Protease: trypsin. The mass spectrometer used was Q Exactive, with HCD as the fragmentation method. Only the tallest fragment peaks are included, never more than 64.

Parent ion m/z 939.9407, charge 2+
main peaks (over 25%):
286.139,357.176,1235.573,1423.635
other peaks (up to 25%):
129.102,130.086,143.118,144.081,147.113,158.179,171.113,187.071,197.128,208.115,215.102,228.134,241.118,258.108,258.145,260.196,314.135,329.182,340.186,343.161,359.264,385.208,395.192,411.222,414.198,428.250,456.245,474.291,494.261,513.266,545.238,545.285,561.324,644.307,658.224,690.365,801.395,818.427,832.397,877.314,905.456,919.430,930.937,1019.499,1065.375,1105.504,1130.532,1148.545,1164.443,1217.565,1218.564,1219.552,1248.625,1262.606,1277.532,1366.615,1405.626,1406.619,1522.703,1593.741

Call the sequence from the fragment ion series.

Given a precursor m/z of 939.9407 and a charge of 2+, the neutral mass equals 1877.867 Da.

The y series goes from the C-terminus, and its starting value is water plus a proton (19.018):
y1 147.113: +128.095 = K
y2 260.196: +113.083 = L/I
y3 359.264: +99.068 = V
y4 474.291: +115.027 = D
y5 561.324: +87.033 = S
y6 690.365: +129.041 = E
y7 818.427: +128.062 = Q
y8 905.456: +87.029 = S
y9 1019.499: +114.043 = N
y10 1148.545: +129.046 = E
y11 1235.573: +87.028 = S
y12 1366.615: +131.042 = M
y13 1423.635: +57.020 = G
y14 1522.703: +99.068 = V
y15 1593.741: +71.038 = A
From: last y ion; to: whole peptide (MH+); difference: 285.13 = a gap, perhaps E + R, or V + W

b series read N-terminus first; origin at a proton (1.007):
b2 171.113: +170.106 = a gap, perhaps A + V, or G + L/I
b3 286.139: +115.026 = possibly D
b4 357.176: +71.037 = A
b5 456.245: +99.069 = V
b6 513.266: +57.021 = G
b7 644.307: +131.041 = M

Putting the steps together: [170.106 Da][115.026 Da]AVGMSENSQESDVLK. This is not a full sequence. Read L as L or I.

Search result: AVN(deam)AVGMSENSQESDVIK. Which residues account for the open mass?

170.106: AV, 170.106 by calculation
115.026: N(deam), 115.027 by calculation
Total: 1877.868 Da calculated, 1877.867 Da from the precursor.

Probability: 0.99
Ion assignments: 129.102 is y1-H2O; 130.086 is y1-NH3; 143.118 is a2; 147.113 is y1; 171.113 is b2; 187.071 is internal N(deam)A; 215.102 is internal VN(deam); 228.134 is internal AVG; 258.108 is internal QE; 258.145 is a3; 260.196 is y2; 286.139 is b3; 329.182 is a4; 343.161 is internal N(deam)AVG; 357.176 is b4; 359.264 is y3; 385.208 is internal VN(deam)AV; 428.250 is a5; 456.245 is b5; 474.291 is y4; 513.266 is b6; 561.324 is y5; 644.307 is b7; 690.365 is y6; 801.395 is y7-NH3; 818.427 is y7; 905.456 is y8; 930.937 is prec-H2O(2+); 1019.499 is y9; 1130.532 is y10-H2O; 1148.545 is y10; 1217.565 is y11-H2O; 1218.564 is y11-H2O isotope; 1235.573 is y11; 1366.615 is y12; 1405.626 is y13-H2O; 1406.619 is y13-NH3; 1423.635 is y13; 1522.703 is y14; 1593.741 is y15